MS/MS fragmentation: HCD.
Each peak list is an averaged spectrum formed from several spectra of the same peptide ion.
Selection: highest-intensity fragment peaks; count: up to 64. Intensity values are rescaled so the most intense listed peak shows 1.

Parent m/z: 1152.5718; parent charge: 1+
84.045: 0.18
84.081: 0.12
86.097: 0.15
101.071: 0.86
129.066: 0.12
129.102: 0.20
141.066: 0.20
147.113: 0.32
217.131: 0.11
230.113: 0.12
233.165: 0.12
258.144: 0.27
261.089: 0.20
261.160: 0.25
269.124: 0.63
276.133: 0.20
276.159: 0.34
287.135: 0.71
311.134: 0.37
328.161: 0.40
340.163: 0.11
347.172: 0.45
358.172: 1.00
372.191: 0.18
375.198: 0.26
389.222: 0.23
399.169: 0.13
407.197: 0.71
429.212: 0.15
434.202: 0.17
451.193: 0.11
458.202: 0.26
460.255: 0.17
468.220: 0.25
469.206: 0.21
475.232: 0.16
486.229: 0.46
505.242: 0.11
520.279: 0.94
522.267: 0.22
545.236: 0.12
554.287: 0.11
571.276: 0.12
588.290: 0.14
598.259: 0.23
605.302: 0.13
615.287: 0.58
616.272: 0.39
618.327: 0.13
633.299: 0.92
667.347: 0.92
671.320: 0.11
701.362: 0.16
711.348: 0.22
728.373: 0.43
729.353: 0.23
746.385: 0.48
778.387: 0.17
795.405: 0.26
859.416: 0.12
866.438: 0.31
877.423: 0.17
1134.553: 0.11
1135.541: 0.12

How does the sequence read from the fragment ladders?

The precursor at m/z 1152.5718, charge 1+, has a neutral mass of 1151.565 Da.

y ladder from the C-terminus, baseline water + proton = 19.018:
y1 147.113: +128.095 = K
y2 276.159: +129.046 = E
y3 407.197: +131.038 = M
y4 520.279: +113.082 = L/I
y5 667.347: +147.068 = F
y6 795.405: +128.058 = Q
y7 866.438: +71.033 = A
Last y ion to MH+: 286.13 = an unread stretch

b series (read from the N-terminus; start 1.007, a proton):
b 287.135: +286.128 = an unread stretch
b 358.172: +71.037 = A
b 486.229: +128.057 = Q
b 633.299: +147.070 = F
b 746.385: +113.086 = L/I
b 877.423: +131.038 = M
Going from the last b ion to the whole peptide (MH+ minus water): 257.14 = a gap (could be E + K, or R + T, in either order)

Sequence with mass gaps: <gap 286.128>AQFLMEK. Mass does not tell L from I, so L stands for either.

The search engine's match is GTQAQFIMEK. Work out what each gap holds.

GTQ weighs 286.128, for the gap of 286.128.
The peptide's calculated mass is 1151.564 Da.

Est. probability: 0.99
Fragment assignments: imm(E-H2O) = 84.045, imm(K-NH3) = 84.081, imm(L/I) = 86.097, imm(Q) = 101.071, y1-H2O = 129.102, y1 = 147.113, int. TQ = 230.113, int. FI-CO = 233.165, y2-H2O = 258.144, int. ME = 261.089, int. FI = 261.160, int. QF = 276.133, y2 = 276.159, b3 = 287.135, int. QAQ = 328.161, int. AQF = 347.172, b4 = 358.172, int. QFI = 389.222, y3 = 407.197, int. TQAQ = 429.212, int. AQFI = 460.255, b5-H2O = 468.220, b5-NH3 = 469.206, int. QAQF = 475.232, b5 = 486.229, y4 = 520.279, a6 = 605.302, b6-H2O = 615.287, b6-NH3 = 616.272, b6 = 633.299, y5 = 667.347, b7-H2O = 728.373, b7-NH3 = 729.353, b7 = 746.385, y6-NH3 = 778.387, y6 = 795.405, b8-H2O = 859.416, y7 = 866.438, b8 = 877.423, p-H2O = 1134.553, p-NH3 = 1135.541